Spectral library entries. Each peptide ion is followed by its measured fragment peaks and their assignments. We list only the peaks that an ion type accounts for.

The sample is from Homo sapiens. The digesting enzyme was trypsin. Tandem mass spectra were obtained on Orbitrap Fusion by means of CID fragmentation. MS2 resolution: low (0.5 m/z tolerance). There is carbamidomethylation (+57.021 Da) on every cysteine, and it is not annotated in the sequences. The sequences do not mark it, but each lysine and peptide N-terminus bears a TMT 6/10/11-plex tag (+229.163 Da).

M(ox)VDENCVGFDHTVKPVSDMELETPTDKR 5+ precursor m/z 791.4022
266.9/17 [y2²⁺]
532.5/6 [y2]
735.7/21 [y15³⁺ or b15³⁺]
768.7/30 [y16³⁺ or b16³⁺]
775.6/40 [b11²⁺]
802.2/13 [y17³⁺]
834.3/7 [b5]
835.8/15 [b18³⁺]
848.1/41 [y18³⁺]
924.3/46 [y14²⁺]
935.2/26 [y20³⁺]
954.5/100 [y21³⁺]
987.5/27 [y22³⁺]
Estimated confidence: fairly confident

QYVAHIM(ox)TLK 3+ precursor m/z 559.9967
376.3/32 [y1]
377.2/6 [y1 M+1]
414.9/83 [b5²⁺]
426.0/8 [y5²⁺]
471.4/31 [b6²⁺]
489.4/14 [y2]
494.4/11 [y6²⁺]
521.3/8 [b2]
529.9/7 [y7²⁺]
545.3/100 [b7²⁺]
554.1/36 [parent-H2O³⁺]
586.5/13 [b8-H2O²⁺]
590.4/31 [y3]
591.4/6 [y3 M+1]
595.4/8 [b8²⁺]
620.2/9 [b3]
661.0/12 [y9²⁺]
673.3/32 [b4-H2O]
691.3/40 [b4]
737.3/26 [y4]
828.5/24 [b5]
Estimated confidence: confident

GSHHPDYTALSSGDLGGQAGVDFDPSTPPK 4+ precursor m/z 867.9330
285.7/16 [y3²⁺]
376.2/19 [y1]
428.3/15 [y6²⁺]
473.4/15 [y2]
570.4/58 [y3]
571.5/9 [y3 M+1]
598.4/8 [b9²⁺]
655.0/16 [b10²⁺]
694.5/15 [b19³⁺]
698.5/8 [b11²⁺]
746.5/11 [b21³⁺]
827.9/22 [b14²⁺ or b23-H2O³⁺]
832.4/8 [a6]
851.6/7 [y15²⁺]
855.8/43 [y6]
884.4/12 [b15²⁺]
913.0/8 [b16²⁺]
933.6/10 [b26³⁺]
967.3/52 [b27³⁺]
970.3/8 [y7]
1005.4/24 [b7-H2O or b18²⁺]
1041.1/25 [b19²⁺]
1069.5/13 [b20²⁺]
1250.1/15 [b23²⁺]
1307.7/100 [b24²⁺]
1399.9/6 [b26²⁺]
1450.2/18 [b27²⁺]
Estimated confidence: confident

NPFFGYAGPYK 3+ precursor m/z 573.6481
318.8/62 [y3²⁺]
347.3/51 [y4²⁺]
376.3/46 [y1]
377.3/9 [y1 M+1]
382.8/16 [y5²⁺]
478.4/62 [b6²⁺]
513.9/84 [b7²⁺]
539.3/25 [y2]
542.3/100 [b8²⁺]
567.7/10 [parent-H2O³⁺]
636.4/46 [y3]
637.4/15 [y3 M+1]
639.8/8 [y9²⁺]
672.7/20 [b10²⁺]
693.4/44 [y4]
694.4/10 [y4 M+1]
Estimated confidence: confident

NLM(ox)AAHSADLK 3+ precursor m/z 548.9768
376.4/29 [y1]
377.3/8 [y1 M+1]
442.5/57 [b6²⁺]
450.6/42 [y6²⁺]
476.9/21 [b7-H2O²⁺ or y7-H2O²⁺]
486.0/50 [y7²⁺ or b7²⁺]
489.4/36 [y2]
490.4/14 [y2 M+1]
543.2/100 [parent-H2O³⁺]
579.1/50 [b9²⁺]
604.3/27 [y3 or b3]
635.6/22 [b10²⁺]
675.4/36 [y4 or b4]
762.3/42 [y5]
763.4/22 [y5 M+1]
Estimated confidence: confident